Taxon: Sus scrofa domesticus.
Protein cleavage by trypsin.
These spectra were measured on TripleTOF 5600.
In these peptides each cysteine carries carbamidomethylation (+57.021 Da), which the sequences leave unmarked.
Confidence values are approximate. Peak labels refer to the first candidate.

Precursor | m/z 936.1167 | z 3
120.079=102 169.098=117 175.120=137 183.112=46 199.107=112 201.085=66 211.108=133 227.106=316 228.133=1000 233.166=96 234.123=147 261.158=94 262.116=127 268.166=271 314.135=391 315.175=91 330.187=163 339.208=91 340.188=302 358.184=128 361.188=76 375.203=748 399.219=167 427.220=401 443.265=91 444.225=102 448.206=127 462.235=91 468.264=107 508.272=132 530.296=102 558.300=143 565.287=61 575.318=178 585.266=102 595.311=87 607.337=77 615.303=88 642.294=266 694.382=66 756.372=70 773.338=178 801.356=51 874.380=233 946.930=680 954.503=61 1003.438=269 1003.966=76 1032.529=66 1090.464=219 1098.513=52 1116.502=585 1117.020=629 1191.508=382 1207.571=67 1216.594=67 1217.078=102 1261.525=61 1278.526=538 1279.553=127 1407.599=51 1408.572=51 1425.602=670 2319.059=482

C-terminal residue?
R (arginine).

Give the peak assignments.
120.08 = Imm-F | 169.10 = int PA | 175.12 = y1 | 211.11 = b2-NH3 | 228.13 = b2 | 233.17 = int FL-CO | 261.16 = int FL | 268.17 = int PAV | 314.14 = int SPE | 340.19 = int PEL | 361.19 = y3 | 375.20 = b3 | 427.22 = int LSPE | 448.21 = y4 | 462.24 = int NFLS | 558.30 = b5-NH3 | 575.32 = b5 | 585.27 = y5 | 642.29 = y6 | 773.34 = y7 | 874.38 = y8 | 946.93 = y18++ | 1003.44 = y9 | 1090.46 = y10 | 1116.50 = y21++ | 1191.51 = y11 | 1207.57 = y23-H2O++ | 1216.59 = y23++ | 1261.53 = y12-NH3 | 1278.53 = y12 | 1407.60 = y13-H2O | 1408.57 = y13-NH3 | 1425.60 = y13 | 2319.06 = y22

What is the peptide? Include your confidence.
LNFLSPELPAVAEFSTSETMGHSADR (confidence 0.99)